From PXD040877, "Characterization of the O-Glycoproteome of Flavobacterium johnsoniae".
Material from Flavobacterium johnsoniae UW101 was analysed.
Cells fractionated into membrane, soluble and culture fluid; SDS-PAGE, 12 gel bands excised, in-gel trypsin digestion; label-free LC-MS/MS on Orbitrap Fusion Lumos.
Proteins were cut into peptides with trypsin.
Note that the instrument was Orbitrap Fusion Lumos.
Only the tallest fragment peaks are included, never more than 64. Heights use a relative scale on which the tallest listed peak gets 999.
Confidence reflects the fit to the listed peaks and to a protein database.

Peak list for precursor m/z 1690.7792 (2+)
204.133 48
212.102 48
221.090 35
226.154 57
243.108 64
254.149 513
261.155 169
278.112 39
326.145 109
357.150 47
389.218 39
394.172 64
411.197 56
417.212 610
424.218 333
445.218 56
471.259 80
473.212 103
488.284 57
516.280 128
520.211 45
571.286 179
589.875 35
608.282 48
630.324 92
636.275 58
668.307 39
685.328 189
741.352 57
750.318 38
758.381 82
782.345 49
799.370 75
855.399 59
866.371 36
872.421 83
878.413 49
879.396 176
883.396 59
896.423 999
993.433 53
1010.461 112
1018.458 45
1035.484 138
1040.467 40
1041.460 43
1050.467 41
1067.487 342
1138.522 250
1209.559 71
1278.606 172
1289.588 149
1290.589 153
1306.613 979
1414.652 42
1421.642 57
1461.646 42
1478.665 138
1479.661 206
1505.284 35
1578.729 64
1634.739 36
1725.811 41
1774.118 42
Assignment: (+26.02)-LNYVNQNYKDYSQFVGDPAAGNPNNFYGGK
Match confidence: highly likely, 90%
Modifications: an acetaldehyde adduct on the N-terminus
Theoretical neutral mass: 3379.5534 Da
Error: -2.8 ppm
Cleavages seen: 22 of 29
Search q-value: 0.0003
From protein: Porin (Fjoh_1779, A5FJ03)
Position in protein: 442-471
Organism: Flavobacterium johnsoniae
Measured neutral mass: 3379.544 Da
Residues whose order the peaks leave open: L1-N2, K9-D10, Y11-V15, G29-K30
Matched peaks: 204.133 [y2]; 212.102 [int(NP)]; 221.090 [int(YG)]; 226.154 [a2]; 243.108 [int(NQ)]; 254.149 [b2]; 261.155 [y3]; 278.112 [int(NY)]; 326.145 [int(NPN)]; 357.150 [int(NQN)]; 389.218 [a3]; 411.197 [int(PAAGN)]; 417.212 [b3]; 424.218 [y4]; 473.212 [int(PNNF)]; 488.284 [a4]; 516.280 [b4]; 520.211 [int(NQNY)]; 571.286 [y5]; 630.324 [b5]; 636.275 [int(PNNFY)]; 668.307 [y6-NH3]; 685.328 [y6]; 741.352 [b6-NH3]; 758.381 [b6]; 782.345 [y7-NH3]; 799.370 [y7]; 855.399 [b7-NH3]; 872.421 [b7]; 879.396 [y8-NH3]; 896.423 [y8]; 993.433 [y9-NH3]; 1010.461 [y9]; 1018.458 [b8-NH3]; 1035.484 [b8]; 1050.467 [y10-NH3]; 1067.487 [y10]; 1138.522 [y11]; 1209.559 [y12]; 1278.606 [b10]; 1289.588 [y13-NH3]; 1290.589 [y13-NH3 M+1]; 1306.613 [y13]; 1421.642 [y14]; 1461.646 [y15-NH3]; 1478.665 [y15]; 1479.661 [y15 M+1]